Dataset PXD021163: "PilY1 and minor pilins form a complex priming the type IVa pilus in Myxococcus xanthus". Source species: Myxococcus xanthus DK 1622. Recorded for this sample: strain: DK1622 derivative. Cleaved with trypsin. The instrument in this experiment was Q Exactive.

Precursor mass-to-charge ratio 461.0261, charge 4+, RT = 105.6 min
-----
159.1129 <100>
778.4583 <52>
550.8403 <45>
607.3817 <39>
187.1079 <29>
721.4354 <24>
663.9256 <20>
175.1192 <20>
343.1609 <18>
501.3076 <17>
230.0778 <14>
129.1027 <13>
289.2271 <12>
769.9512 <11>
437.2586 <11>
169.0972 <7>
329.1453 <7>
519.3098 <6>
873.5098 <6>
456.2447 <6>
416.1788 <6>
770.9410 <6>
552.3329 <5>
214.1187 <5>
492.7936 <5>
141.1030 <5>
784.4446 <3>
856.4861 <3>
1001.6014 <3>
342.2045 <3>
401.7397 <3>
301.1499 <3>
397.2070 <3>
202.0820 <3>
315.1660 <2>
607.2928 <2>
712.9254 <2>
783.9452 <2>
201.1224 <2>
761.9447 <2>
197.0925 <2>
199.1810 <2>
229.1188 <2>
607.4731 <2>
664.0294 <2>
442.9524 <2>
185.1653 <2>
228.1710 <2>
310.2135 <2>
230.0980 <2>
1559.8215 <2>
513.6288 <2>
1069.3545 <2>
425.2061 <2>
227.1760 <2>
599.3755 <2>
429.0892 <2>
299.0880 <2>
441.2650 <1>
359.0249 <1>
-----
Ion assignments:
159.11	a(2)
169.10	b(2)-H2O
175.12	y(1)
187.11	b(2)
199.18	int. LI-CO
201.12	int. DL-CO
202.08	int. ND-CO
214.12	int. VN
227.18	int. LI
228.17	int. VK
229.12	int. DL
230.08	int. ND
301.15	int. SVN
329.15	int. VND
342.20	int. DLI
343.16	int. NDL
401.74	y(7)++
416.18	int. SVND
437.26	y(8)++
442.95	y(12)+++
456.24	int. NDLI
492.79	y(9)-NH3++
501.31	y(9)++
519.31	y(14)+++
550.84	y(10)++
552.33	y(15)+++
607.38	y(11)++
663.93	y(12)++
712.93	y(13)-NH3++
721.44	y(13)++
769.95	y(14)-NH3++
778.46	y(14)++
856.49	y(8)-NH3
873.51	y(8)
1001.60	y(9)
Proposed sequence: VSVNDLIVKAVAMAVRR
Certainty: 99%
Modifications: none
Elemental formula: C80H145N25O22S
Share of listed intensity explained: 86%
Protein's organism: Myxococcus xanthus
Residues whose order the peaks leave open: V1-S2, V11-R16